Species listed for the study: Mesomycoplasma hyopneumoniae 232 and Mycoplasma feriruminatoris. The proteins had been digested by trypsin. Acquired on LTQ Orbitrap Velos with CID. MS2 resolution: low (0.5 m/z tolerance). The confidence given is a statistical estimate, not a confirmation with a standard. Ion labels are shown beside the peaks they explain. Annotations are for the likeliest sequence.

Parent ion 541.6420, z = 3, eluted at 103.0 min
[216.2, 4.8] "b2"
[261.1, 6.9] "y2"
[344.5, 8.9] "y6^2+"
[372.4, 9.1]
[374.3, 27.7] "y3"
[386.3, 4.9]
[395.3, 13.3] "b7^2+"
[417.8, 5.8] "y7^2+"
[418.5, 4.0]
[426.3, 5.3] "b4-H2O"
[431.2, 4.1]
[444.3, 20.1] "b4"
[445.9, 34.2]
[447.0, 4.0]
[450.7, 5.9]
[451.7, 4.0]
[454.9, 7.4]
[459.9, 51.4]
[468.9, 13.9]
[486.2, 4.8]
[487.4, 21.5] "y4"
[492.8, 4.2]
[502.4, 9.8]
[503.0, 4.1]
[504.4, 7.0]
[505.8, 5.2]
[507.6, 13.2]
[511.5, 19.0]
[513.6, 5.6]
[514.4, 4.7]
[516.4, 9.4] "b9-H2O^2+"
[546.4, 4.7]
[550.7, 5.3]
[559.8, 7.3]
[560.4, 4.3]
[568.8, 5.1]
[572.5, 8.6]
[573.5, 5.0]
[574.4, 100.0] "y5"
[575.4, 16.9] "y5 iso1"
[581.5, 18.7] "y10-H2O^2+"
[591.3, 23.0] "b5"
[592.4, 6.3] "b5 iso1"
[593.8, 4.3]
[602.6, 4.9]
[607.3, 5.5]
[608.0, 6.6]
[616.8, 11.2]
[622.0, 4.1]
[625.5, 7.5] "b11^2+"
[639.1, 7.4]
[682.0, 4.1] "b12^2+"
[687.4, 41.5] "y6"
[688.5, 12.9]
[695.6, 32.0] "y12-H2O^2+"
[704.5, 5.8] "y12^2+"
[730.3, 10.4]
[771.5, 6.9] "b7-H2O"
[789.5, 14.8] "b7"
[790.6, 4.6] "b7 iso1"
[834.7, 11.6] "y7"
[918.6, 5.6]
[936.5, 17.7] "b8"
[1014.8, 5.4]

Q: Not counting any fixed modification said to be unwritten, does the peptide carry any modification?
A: No reportable modification.

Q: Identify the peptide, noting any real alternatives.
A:
1) SKLDFPTFLSILNK: near certain

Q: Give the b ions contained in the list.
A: b2, b4, b5, b7, b8, b11 and b12.

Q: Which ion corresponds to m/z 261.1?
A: The annotation at m/z 261.1 is y2, which stands for the last 2 residues (NK), charge 1+.

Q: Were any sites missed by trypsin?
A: The number of missed sites is 1: after K2.